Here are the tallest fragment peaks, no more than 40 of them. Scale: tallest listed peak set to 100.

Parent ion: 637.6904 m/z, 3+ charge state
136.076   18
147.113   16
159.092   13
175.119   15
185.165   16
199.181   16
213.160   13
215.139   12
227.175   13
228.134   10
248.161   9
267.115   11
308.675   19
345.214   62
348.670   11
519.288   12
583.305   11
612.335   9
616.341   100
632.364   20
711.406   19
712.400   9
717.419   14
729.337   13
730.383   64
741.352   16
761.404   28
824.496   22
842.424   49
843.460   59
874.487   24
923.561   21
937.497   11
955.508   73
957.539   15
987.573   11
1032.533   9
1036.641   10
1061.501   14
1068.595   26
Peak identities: 175.119: y1 | 199.181: internal-LL-CO | 227.175: internal-LL | 228.134: internal-LN | 308.675: y6^2 | 519.288: y5 | 616.341: y6 | 729.337: b7 | 730.383: y7 | 842.424: b8 | 843.460: y8 | 937.497: b9-H2O | 955.508: b9 | 1068.595: b10
Peptide call: ATDKPTDLLILNPSLGSR (prob. 0.90)
Intensity explained: 53% | Cleavages seen: 8 of 17 | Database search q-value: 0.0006 | Observed mass: 1910.049 Da | Residues whose order the peaks leave open: A1-D7, S14-S17

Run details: The sample under study is from Maribacter sp. MAR_2009_72. The sample: strain: MAR_2009_72 (DSM 29384); material: cells; medium: HaHa_100V with 0.3 g/L casamino acids; treatment: galactose; dose: 2 g/L; time: harvest at OD600 0.25. The proteins were cleaved with trypsin. Tandem mass spectra were obtained on Q Exactive HF by means of HCD fragmentation.